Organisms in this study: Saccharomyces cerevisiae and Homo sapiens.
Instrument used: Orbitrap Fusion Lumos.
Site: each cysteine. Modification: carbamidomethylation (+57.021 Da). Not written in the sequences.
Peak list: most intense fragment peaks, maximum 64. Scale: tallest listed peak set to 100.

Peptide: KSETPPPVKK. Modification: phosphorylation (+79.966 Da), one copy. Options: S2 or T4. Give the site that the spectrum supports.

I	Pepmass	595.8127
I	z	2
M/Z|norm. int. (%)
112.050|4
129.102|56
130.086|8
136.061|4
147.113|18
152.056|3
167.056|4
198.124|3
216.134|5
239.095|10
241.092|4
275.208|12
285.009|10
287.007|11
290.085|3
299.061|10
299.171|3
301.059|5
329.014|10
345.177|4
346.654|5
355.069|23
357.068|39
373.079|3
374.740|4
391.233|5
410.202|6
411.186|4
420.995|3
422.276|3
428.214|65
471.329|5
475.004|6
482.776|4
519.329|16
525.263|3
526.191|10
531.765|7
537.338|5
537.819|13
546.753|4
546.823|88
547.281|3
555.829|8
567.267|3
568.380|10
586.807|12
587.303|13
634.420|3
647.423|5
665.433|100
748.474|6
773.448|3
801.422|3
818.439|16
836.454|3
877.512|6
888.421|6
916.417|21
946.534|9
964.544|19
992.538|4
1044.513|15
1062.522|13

T4 accounts for b(2) at 216.134 and b(3) at 345.177, which S2 cannot do. The peptide is KSET[+79.9663]PPPVKK; the site is T4.

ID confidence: very strong, 99%
Interpreted peaks:
y(1)	147.113
y(2)	275.208
y(4)	471.329
y(5)	568.380
y(6)	665.433
y(9)	1062.522
y(9)++	531.765
b(2)	216.134
b(3)	345.177
b(4)	526.191
b(8)	916.417
b(9)	1044.513
y(1)-H2O	129.102
y(1)-NH3	130.086
y(7)-H3PO4	748.474
y(7)-H3PO4++	374.740
y(8)-H3PO4	877.512
y(9)-H3PO4	964.544
y(9)-H3PO4++	482.776
b(2)-H2O	198.124
b(4)-H3PO4	428.214
b(5)-H3PO4	525.263
b(8)-H3PO4	818.439
b(9)-H3PO4	946.534
a(8)	888.421
precursor-H3PO4++	546.823
precursor-H2O++	586.807
precursor-NH3++	587.303
int PPPV	391.233
int PPVK	422.276
int PPPVK	519.329